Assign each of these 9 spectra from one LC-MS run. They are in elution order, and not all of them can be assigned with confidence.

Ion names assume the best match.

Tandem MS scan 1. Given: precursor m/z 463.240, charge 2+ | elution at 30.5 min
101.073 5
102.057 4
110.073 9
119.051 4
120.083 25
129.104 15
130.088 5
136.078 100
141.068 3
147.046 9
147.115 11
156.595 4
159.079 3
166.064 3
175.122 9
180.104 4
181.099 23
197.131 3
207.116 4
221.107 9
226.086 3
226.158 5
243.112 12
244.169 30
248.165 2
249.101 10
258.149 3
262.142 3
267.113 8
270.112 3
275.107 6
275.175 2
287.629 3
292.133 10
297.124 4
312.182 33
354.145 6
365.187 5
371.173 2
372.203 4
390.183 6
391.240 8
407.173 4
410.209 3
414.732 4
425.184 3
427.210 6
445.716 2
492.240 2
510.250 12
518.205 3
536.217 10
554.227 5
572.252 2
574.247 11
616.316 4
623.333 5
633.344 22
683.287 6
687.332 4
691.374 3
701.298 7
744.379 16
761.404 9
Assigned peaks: 101.073 is Imm-Q, 120.083 is Imm-F, 129.104 is y1-H2O, 130.088 is y1-NH3, 136.078 is Imm-Y, 147.115 is y1, 226.158 is y2-H2O, 243.112 is QN internal, 244.169 is y2, 275.107 is b2-NH3, 292.133 is b2, 371.173 is QNQ internal, 390.183 is NQF internal, 391.240 is y3, 616.316 is y5-NH3, 633.344 is y5, 744.379 is y6-NH3, 761.404 is y6
Rank 1: YQNQFPK selected as M+1 - 0.99

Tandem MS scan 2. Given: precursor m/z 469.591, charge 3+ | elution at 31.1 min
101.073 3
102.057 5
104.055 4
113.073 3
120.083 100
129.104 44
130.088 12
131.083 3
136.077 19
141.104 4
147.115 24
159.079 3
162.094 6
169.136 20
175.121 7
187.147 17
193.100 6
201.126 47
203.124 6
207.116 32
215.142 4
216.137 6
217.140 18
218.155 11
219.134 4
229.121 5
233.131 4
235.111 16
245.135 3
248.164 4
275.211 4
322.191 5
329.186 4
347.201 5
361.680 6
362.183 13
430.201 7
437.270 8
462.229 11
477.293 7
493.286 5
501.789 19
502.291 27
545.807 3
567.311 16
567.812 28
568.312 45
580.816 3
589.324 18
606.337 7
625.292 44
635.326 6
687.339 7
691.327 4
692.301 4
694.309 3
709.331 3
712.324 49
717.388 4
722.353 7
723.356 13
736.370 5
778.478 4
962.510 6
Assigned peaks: 102.057 is Imm-E, 104.055 is Imm-M, 129.104 is y1-H2O, 130.088 is y1-NH3, 147.115 is y1, 201.126 is a2, 229.121 is b2, 275.211 is y2, 477.293 is y4, 545.807 is y9 2+, 580.816 is y10-NH3 2+, 589.324 is y10 2+, 606.337 is y5, 687.339 is b6, 962.510 is y8
Rank 1: DISKENIEAMKK selected as M+1 - 0.98

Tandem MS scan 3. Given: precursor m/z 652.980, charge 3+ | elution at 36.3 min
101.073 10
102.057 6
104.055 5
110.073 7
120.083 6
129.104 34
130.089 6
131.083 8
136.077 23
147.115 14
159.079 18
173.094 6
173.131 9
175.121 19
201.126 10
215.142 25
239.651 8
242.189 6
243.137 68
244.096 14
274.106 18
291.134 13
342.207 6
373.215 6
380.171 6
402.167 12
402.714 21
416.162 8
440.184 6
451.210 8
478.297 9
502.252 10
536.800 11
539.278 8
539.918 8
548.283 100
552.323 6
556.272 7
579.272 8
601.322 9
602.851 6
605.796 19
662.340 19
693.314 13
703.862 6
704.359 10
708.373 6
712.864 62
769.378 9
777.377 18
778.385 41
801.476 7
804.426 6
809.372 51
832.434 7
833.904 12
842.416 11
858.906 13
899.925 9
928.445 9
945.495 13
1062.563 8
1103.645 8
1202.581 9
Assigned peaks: 101.073 is Imm-Q, 104.055 is Imm-M, 110.073 is Imm-H, 120.083 is Imm-F, 131.083 is a2, 159.079 is b2, 175.121 is y1, 215.142 is TL internal, 239.651 is y3 2+, 244.096 is DQ internal, 274.106 is b3, 402.167 is b4, 402.714 is y7 2+, 478.297 is y3, 539.278 is y10-H2O 2+, 548.283 is y10 2+, 605.796 is y11 2+, 662.340 is y12 2+, 703.862 is y13-H2O 2+, 704.359 is y13-H2O 2+ isotope, 712.864 is y13 2+, 769.378 is y14-H2O 2+, 778.385 is y14 2+, 804.426 is y7, 833.904 is y15-NH3 2+, 842.416 is y15 2+, 899.925 is y16 2+, 928.445 is y17 2+
Rank 1: TGDQMTLDGPHPGGDFRR - 0.99

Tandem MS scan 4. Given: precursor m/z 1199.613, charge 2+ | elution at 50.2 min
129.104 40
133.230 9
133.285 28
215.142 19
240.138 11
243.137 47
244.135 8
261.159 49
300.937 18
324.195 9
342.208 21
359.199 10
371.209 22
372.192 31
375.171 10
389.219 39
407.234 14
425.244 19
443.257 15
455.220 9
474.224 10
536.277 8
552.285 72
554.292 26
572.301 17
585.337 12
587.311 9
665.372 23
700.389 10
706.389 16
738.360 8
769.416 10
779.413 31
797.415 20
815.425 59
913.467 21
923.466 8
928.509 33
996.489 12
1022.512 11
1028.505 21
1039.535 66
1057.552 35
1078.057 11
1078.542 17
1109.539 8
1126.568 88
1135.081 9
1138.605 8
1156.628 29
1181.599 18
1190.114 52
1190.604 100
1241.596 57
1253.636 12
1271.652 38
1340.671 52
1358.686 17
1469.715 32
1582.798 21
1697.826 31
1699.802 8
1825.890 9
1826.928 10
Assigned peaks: 129.104 is y1-H2O, 215.142 is a2, 243.137 is b2, 244.135 is y2-NH3, 261.159 is y2, 324.195 is b3-H2O, 342.208 is b3, 359.199 is TEK internal, 371.209 is y3-H2O, 372.192 is y3-NH3, 375.171 is PYN internal, 389.219 is y3, 425.244 is b4-H2O, 443.257 is b4, 474.224 is TEKD internal, 552.285 is y4, 554.292 is b5-H2O, 572.301 is b5, 665.372 is y5, 700.389 is b6, 779.413 is y6, 797.415 is b7-H2O, 815.425 is b7, 913.467 is y15 2+, 923.466 is b16 2+, 928.509 is b8, 996.489 is b17-NH3 2+, 1022.512 is y8-NH3, 1028.505 is y17 2+, 1039.535 is y8, 1057.552 is b9, 1078.057 is y18 2+, 1109.539 is y9-NH3, 1126.568 is y9, 1138.605 is b10-H2O, 1156.628 is b10, 1190.114 is p-H2O 2+, 1190.604 is p-NH3 2+, 1241.596 is y10, 1253.636 is b11-H2O, 1271.652 is b11, 1340.671 is y11, 1358.686 is b12, 1469.715 is y12, 1582.798 is y13, 1697.826 is y14
Rank 1: ELVTEKDLEVDSPYNLYQNK selected as M+1 - 0.99

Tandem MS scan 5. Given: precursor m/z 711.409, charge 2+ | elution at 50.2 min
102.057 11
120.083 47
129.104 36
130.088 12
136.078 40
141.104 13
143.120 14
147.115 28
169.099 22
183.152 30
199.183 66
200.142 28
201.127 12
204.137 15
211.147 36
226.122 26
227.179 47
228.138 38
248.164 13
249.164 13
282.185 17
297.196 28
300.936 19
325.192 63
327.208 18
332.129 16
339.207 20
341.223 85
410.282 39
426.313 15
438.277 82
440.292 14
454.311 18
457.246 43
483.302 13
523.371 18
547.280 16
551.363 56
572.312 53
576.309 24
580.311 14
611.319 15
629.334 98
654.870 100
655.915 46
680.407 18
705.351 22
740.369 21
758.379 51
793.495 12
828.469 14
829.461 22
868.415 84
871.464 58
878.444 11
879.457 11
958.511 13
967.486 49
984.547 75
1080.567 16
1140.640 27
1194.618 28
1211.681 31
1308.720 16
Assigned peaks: 102.057 is Imm-E, 129.104 is y1-H2O, 130.088 is y1-NH3, 141.104 is PA-CO internal, 147.115 is y1, 169.099 is PA internal, 183.152 is a2, 199.183 is LL-CO internal, 204.137 is y2, 211.147 is b2, 226.122 is PAG internal, 227.179 is LL internal, 228.138 is AGV internal, 282.185 is b3, 325.192 is PAGV internal, 339.207 is b4, 341.223 is AGVL internal, 410.282 is a5, 438.277 is b5, 457.246 is y5-H2O, 523.371 is a6, 551.363 is b6, 572.312 is y6, 611.319 is y7-H2O, 629.334 is y7, 654.870 is y14 2+, 740.369 is y8-H2O, 758.379 is y8, 793.495 is b8, 871.464 is y9, 984.547 is y10, 1140.640 is y12, 1211.681 is y13
Rank 1: IPAGVLLEGPP(ox)GTGK - 0.70; something unlisted - 0.30

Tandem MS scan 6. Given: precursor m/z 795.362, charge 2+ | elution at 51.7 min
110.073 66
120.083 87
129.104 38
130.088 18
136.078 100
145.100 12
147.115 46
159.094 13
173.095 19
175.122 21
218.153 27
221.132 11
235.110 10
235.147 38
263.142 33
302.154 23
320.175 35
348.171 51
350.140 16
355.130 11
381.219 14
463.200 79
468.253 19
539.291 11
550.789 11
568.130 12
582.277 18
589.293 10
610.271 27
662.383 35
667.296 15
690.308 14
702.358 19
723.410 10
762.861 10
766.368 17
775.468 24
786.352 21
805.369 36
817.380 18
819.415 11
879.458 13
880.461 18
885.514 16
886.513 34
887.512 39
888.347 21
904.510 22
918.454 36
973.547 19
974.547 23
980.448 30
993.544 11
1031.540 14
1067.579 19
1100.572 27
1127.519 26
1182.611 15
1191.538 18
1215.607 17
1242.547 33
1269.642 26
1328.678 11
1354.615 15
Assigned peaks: 110.073 is Imm-H, 120.083 is Imm-F, 129.104 is y1-H2O, 130.088 is y1-NH3, 136.078 is Imm-Y, 147.115 is y1, 218.153 is y2, 235.110 is YA internal, 320.175 is a3, 348.171 is b3, 350.140 is DYA internal, 381.219 is y3, 463.200 is b4, 468.253 is y4, 539.291 is y5, 582.277 is a5, 610.271 is b5, 690.308 is y11 2+, 702.358 is y6, 786.352 is p-H2O 2+, 817.380 is y7, 980.448 is y8, 1127.519 is y9, 1242.547 is y10
Rank 1: LN(-nh3)HDFYDYASYAK - 0.75; something unlisted - 0.25

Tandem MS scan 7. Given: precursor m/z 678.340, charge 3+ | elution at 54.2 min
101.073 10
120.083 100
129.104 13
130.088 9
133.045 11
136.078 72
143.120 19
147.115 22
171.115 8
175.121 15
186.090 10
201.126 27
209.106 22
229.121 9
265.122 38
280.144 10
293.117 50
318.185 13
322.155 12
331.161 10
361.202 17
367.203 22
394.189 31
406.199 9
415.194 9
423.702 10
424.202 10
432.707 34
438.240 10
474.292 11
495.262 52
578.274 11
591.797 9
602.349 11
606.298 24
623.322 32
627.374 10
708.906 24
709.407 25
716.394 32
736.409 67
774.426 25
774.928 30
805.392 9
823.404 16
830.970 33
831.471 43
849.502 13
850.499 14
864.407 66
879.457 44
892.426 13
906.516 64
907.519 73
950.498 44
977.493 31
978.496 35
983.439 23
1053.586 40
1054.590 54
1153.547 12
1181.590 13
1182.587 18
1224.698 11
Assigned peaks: 101.073 is Imm-Q, 133.045 is Imm-C(cam), 136.078 is Imm-Y, 175.121 is y1, 201.126 is a2, 229.121 is b2, 361.202 is y2, 474.292 is y3, 602.349 is y4, 716.394 is y5, 805.392 is b8-H2O, 823.404 is b8, 879.457 is y6, 950.498 is y7, 983.439 is b9, 1153.547 is b11
Rank 1: DITGHGLEC(cam)VAYNQLWR selected as M+1 - 0.99

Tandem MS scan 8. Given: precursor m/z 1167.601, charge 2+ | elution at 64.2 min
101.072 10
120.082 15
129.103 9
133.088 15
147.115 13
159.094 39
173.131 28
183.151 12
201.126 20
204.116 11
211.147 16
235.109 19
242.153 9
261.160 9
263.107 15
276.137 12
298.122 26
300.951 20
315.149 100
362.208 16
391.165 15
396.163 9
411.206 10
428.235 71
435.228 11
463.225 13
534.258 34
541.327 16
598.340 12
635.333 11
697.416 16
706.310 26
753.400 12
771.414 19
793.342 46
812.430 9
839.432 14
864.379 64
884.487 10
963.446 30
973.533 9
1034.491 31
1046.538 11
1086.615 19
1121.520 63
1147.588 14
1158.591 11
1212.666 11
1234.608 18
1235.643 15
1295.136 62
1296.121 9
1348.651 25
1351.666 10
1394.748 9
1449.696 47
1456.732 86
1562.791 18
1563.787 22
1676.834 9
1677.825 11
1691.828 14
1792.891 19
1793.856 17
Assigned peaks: 101.072 is Imm-Q, 129.103 is y1-H2O, 147.115 is y1, 159.094 is Imm-W, 173.131 is LS-CO internal, 201.126 is LS internal, 242.153 is QL internal, 298.122 is b2-NH3, 315.149 is b2, 362.208 is y3, 411.206 is b3-NH3, 428.235 is b3, 534.258 is y5, 706.310 is y7, 753.400 is b6-H2O, 771.414 is b6, 793.342 is y8, 864.379 is y9, 963.446 is y10, 1034.491 is y11, 1121.520 is y12, 1158.591 is p-NH3 2+, 1234.608 is y13, 1348.651 is y14, 1449.696 is y15, 1562.791 is y16, 1563.787 is y16 isotope, 1691.828 is y17, 1792.891 is y18
Rank 1: WQLLTEITNLSAVASGDGDQSK selected as M+1 - 0.99

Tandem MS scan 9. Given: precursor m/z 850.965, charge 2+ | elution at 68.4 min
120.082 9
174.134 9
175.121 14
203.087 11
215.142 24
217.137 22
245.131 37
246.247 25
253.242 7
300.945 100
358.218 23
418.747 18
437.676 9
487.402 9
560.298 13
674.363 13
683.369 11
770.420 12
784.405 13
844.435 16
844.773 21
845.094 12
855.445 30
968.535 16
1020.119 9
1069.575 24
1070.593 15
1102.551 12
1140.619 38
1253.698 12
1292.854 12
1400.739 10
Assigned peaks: 120.082 is Imm-F, 175.121 is y1, 203.087 is b2, 358.218 is PFI internal, 560.298 is b5, 683.369 is y5, 784.405 is y6, 855.445 is y7, 968.535 is y8, 1069.575 is y9, 1140.619 is y10, 1253.698 is y11, 1400.739 is y12
Rank 1: MAPFIATLATMTIYR selected as M+1 - 0.75; MAPFIATLATM(ox)TIFR selected as M+1 - 0.20
The fragments do not clearly separate these candidates.

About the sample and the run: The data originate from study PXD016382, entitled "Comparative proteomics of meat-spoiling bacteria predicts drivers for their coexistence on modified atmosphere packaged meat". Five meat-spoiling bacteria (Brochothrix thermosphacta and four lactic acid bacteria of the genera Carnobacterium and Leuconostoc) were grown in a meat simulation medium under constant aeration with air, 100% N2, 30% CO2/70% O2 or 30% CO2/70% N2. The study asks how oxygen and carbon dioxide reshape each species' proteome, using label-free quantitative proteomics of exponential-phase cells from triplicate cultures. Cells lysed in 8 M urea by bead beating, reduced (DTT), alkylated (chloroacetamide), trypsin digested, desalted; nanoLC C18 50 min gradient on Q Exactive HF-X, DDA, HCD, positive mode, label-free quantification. Recorded for this sample: material: bacterial cells; medium: meat simulation medium; time: exponential growth phase. Cleaved with trypsin. Instrument: Q Exactive HF-X (fragmentation by HCD).